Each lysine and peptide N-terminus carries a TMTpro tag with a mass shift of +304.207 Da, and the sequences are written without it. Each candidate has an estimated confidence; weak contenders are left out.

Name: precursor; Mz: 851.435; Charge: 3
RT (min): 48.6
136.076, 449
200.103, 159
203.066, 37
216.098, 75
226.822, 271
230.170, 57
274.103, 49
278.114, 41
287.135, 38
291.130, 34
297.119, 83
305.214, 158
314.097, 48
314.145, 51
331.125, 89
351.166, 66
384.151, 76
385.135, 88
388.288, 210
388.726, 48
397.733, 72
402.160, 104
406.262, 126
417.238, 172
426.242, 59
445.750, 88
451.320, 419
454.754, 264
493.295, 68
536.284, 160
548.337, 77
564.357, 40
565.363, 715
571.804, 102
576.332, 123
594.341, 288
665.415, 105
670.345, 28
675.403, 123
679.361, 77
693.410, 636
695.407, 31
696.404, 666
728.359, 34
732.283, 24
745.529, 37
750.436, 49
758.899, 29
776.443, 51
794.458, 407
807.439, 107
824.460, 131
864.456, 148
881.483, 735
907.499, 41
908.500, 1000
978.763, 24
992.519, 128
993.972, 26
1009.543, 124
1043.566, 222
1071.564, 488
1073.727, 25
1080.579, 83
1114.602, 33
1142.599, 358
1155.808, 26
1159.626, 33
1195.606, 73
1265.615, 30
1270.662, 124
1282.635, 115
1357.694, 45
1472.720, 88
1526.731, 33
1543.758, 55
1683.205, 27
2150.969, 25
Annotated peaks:
mz,ion
451.320,y_1
565.363,y_2
696.404,y_3
824.460,y_4
881.483,y_5
1009.543,y_6
1080.579,y_7
1195.606,y_8
1282.635,y_9
406.262,b_1
493.295,b_2
594.341,b_3
693.410,b_4
794.458,b_5
908.500,b_7
1071.564,b_8
1142.599,b_9
1270.662,b_10
1357.694,b_11
1472.720,b_12
1543.758,b_13
548.337,y_2-NH3
807.439,y_4-NH3
864.456,y_5-NH3
992.519,y_6-NH3
1265.615,y_9-NH3
576.332,b_3-H2O
675.403,b_4-H2O
776.443,b_5-H2O
1526.731,b_13-NH3
665.415,a_4
1043.566,a_8
1114.602,a_9
200.103,int. AQ
203.066,int. SD
216.098,int. QS
274.103,int. SDA
278.114,int. GGY
287.135,int. AQS
314.145,int. QGQ
331.125,int. QSD
402.160,int. AQSD
136.076,imm. Y
305.214,tag ion
First choice: TSTVTGGYAQSDAQGQMNK, almost certain, 99%
Molecular formula: C94[13C]14H176N26[15N]4O38S | Share of listed intensity explained: 79% | Bond coverage: 17 of 18 | Precursor neutral mass: 2551.283 Da | Cleavage: one end was not made by the enzyme | Order taken from the database: none

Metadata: The digest was prepared with trypsin. Acquired on Orbitrap Fusion Lumos.